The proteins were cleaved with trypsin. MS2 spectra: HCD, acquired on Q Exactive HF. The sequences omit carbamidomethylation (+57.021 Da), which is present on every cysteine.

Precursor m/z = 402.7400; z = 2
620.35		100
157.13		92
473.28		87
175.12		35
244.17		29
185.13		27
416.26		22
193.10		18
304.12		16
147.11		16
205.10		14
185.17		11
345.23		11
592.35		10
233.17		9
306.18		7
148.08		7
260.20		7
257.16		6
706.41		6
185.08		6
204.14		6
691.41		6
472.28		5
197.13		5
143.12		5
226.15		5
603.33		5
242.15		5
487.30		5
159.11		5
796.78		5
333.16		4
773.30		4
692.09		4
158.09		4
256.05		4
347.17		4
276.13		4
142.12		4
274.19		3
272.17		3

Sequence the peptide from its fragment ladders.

A neutral mass of 803.465 Da follows from the precursor at m/z 402.7400 with charge 2+.

y ladder, read from the C-terminal end, beginning with water plus a proton (19.018):
y1 175.12: +156.10 = R
y2 274.19: +99.07 = V
y3 345.23: +71.04 = A
y4 416.26: +71.03 = A
y5 473.28: +57.02 = G
y6 620.35: +147.07 = F
Beyond the last y ion, up to the whole peptide (MH+): 184.12 = a gap that could be A + L/I

What the steps support is [184.12]FGAAVR; they leave the rest open.

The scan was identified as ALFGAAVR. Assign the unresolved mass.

- AL: calculated 184.121, observed 184.12
The whole peptide comes to 803.465 Da, against 803.465 measured.

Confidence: very strong, 99%
Marked peaks: 620.35: y6, 157.13: a2, 473.28: y5, 175.12: y1, 185.13: b2, 416.26: y4, 205.10: internal FG, 345.23: y3, 257.16: y2-NH3, 603.33: y6-NH3, 158.09: y1-NH3, 347.17: internal FGAA, 276.13: internal FGA, 274.19: y2